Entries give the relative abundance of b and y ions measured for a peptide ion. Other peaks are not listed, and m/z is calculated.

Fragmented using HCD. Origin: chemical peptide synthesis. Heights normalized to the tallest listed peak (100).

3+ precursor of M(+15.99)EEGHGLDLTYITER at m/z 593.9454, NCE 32
175.119	22	y1
259.650	2	y4++
277.085	6	b2
300.608	4	b5++
304.162	7	y2
329.118	5	b6++
341.182	4	y5++
385.661	2	b7++
391.706	2	y6++
405.209	72	y3
406.128	3	b3
443.174	34	b8++
463.149	2	b4
499.716	4	b9++
518.293	85	y4
550.240	6	b10++
600.208	5	b5
657.230	5	b6
659.344	4	y11++
681.357	100	y5
687.854	3	y12++
752.376	4	y13++
770.314	5	b7
782.404	55	y6
816.897	3	y14++
885.341	32	b8
895.488	12	y7
998.425	11	b9
1010.515	14	y8
1099.472	5	b10
1123.599	2	y9
1180.621	6	y10
1262.536	2	b11

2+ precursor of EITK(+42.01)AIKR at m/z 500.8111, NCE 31
175.119	26	y1
243.134	13	b2
303.214	20	y2
329.224	14	y5++
379.748	69	y6++
416.298	22	y3
436.290	15	y7++
487.335	65	y4
585.324	3	b5
657.441	36	y5
698.408	1	b6
758.488	100	y6
826.503	1	b7
871.572	1	y7

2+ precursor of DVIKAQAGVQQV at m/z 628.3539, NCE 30
118.086	17	y1
215.103	77	b2
246.145	88	y2
328.187	28	b3
374.203	39	y3
392.222	18	b8++
441.756	14	b9++
505.785	10	b10++
527.319	33	b5
569.814	33	b11++
655.377	43	b6
726.414	32	b7
783.436	77	b8
882.504	100	b9
928.521	24	y9
1010.563	58	b10
1041.605	12	y10

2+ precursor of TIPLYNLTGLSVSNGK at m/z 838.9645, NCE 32
147.113	6	y1
204.134	17	y2
215.139	21	b2
312.192	6	b3
318.177	17	y3
405.209	44	y4
504.278	15	y5
591.310	46	y6
702.382	8	b6
704.394	7	y7
731.899	84	y14++
761.415	66	y8
862.463	100	y9
975.547	40	y10
1089.590	61	y11
1252.653	92	y12
1365.737	12	y13
1462.790	43	y14